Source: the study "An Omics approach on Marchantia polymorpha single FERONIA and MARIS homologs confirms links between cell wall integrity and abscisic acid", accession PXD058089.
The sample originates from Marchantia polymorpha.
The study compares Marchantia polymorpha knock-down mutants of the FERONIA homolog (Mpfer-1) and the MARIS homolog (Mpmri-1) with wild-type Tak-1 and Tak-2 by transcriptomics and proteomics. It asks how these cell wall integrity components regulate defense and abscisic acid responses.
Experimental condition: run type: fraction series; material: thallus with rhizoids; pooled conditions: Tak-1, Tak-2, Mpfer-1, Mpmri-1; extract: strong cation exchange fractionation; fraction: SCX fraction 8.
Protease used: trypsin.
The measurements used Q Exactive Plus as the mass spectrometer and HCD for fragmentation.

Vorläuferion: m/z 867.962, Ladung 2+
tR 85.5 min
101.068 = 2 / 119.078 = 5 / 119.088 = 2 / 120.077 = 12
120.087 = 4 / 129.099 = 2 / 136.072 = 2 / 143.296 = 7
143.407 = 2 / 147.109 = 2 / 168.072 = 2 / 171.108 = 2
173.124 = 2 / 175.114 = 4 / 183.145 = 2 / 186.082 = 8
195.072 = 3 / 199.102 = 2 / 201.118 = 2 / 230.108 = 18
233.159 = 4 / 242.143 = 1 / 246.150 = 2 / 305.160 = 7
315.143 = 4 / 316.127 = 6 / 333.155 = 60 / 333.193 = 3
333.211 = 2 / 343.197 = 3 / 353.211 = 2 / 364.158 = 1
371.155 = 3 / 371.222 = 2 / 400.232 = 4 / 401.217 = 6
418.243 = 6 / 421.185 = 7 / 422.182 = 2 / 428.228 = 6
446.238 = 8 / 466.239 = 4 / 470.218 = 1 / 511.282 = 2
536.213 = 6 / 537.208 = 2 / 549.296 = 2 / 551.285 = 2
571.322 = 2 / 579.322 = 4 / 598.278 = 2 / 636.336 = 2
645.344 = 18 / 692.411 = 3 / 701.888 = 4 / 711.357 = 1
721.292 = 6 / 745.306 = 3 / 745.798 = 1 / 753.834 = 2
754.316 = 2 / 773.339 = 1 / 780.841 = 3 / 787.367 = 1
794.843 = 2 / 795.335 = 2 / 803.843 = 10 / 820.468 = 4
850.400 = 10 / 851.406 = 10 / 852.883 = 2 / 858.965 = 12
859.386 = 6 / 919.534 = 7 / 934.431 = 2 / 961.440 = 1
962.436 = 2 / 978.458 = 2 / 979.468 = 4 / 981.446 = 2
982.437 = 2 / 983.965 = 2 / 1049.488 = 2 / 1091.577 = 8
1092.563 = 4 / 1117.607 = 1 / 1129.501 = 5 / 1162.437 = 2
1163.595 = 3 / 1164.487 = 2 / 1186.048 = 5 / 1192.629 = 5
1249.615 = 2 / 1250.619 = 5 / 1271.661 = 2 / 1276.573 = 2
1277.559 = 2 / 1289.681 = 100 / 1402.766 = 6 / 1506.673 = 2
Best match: QGFIPTGDVQIIGYAR
Chance of being right: 99%
Formula: C79H123N21O23; Monoisotopic mass: 1733.9101 Da; Share of listed intensity explained: 50%; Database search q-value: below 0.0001; Measured neutral mass: 1733.909 Da; Residues the ladder does not order: Q1-F3, G7-D8, G13-R16
Fragment ions: 1289.681 [y12], 333.155 [b3], 645.344 [y12 2+], 1091.577 [y10], 446.238 [b4], 305.160 [a3], 919.534 [y8], 316.127 [b3-NH3], 428.228 [b4-H2O], 1402.766 [y13], 418.243 [a4], 1192.629 [y11], 315.143 [b3-H2O], 466.239 [y4], 579.322 [y5], 701.888 [y13 2+], 820.468 [y7], 692.411 [y6], 371.155 [internal-PTGD], 1271.661 [y12-H2O], 598.278 [internal-PTGDVQ], 636.336 [y12-H2O 2+]